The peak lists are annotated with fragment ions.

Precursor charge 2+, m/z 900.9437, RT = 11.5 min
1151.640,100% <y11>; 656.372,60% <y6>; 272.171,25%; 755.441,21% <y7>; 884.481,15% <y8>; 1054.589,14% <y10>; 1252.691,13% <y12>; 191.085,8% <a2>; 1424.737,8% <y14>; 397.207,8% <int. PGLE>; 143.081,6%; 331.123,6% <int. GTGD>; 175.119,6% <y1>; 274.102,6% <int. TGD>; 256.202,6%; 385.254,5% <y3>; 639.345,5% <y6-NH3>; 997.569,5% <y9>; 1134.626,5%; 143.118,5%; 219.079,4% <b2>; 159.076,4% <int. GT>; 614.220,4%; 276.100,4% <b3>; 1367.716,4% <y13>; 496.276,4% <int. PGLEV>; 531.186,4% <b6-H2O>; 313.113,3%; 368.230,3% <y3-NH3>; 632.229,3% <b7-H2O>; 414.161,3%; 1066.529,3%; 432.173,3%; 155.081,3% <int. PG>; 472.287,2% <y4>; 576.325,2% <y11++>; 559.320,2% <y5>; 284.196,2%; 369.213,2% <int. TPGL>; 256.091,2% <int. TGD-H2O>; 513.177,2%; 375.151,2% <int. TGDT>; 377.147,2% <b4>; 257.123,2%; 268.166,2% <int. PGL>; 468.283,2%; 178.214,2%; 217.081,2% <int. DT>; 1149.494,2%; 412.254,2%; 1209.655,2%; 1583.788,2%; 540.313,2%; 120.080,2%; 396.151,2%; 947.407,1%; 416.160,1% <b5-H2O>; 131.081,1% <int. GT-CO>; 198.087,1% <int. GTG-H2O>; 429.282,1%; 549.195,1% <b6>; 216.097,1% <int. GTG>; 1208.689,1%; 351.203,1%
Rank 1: SMGTGDTPGLEVPSSPLR
P(correct): 0.99
Modified residues: none
Elemental formula: C75H125N21O28S
Monoisotopic mass: 1799.8724 Da
Precursor mass error: +0.3 ppm
Cleavages seen: 15 of 17
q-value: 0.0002
Observed mass: 1799.873 Da

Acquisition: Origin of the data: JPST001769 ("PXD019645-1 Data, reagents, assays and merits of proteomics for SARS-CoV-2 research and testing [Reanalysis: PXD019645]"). The data also served to build spectral libraries for DIA and PRM assays of SARS-CoV-2 proteins. Protease: trypsin. The instrument in this experiment was Orbitrap Fusion Lumos.